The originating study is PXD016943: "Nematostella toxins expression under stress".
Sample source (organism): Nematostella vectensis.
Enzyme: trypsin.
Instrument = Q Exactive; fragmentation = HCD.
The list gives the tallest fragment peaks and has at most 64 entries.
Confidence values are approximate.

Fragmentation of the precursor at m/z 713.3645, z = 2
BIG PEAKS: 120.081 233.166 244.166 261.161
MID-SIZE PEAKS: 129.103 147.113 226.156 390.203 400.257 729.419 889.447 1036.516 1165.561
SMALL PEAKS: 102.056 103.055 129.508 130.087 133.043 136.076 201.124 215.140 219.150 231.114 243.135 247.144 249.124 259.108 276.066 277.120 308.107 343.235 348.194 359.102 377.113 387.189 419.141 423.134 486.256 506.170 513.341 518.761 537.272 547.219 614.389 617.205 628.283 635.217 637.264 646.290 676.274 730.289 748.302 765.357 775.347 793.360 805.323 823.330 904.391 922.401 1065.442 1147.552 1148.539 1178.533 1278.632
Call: FLEFC[+57.0215]DTIGVPK
Estimated confidence: 0.99
PTMs: carbamidomethylation on C5 | Precursor error: +9.4 ppm | Matched intensity: 87% | Bond coverage: 10 of 11 | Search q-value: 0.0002 | From protein: Transgelin (NEMVEDRAFT_v1g161196, A7RPC0) | Protein's organism: Nematostella vectensis | Precursor neutral mass: 1424.714 Da | Residues the ladder does not order: F1-L2
Annotated peaks: 147.11 is y1; 244.17 is y2; 343.24 is y3; 400.26 is y4; 513.34 is y5; 614.39 is y6; 729.42 is y7; 889.45 is y8; 1036.52 is y9; 518.76 is y9(2+); 1165.56 is y10; 261.16 is b2; 390.20 is b3; 537.27 is b4; 129.10 is y1-H2O; 130.09 is y1-NH3; 226.16 is y2-H2O; 1147.55 is y10-H2O; 1148.54 is y10-NH3; 233.17 is a2; 215.14 is int. TI; 243.14 is int. LE; 249.12 is int. EF-CO; 259.11 is int. EF-H2O; 276.07 is int. C[+57.0215]D; 277.12 is int. EF; 308.11 is int. FC[+57.0215]; 359.10 is int. C[+57.0215]DT-H2O; 377.11 is int. C[+57.0215]DT; 387.19 is int. DTIG; 423.13 is int. FC[+57.0215]D; 102.06 is immonium E; 120.08 is immonium F; 133.04 is immonium C(cam)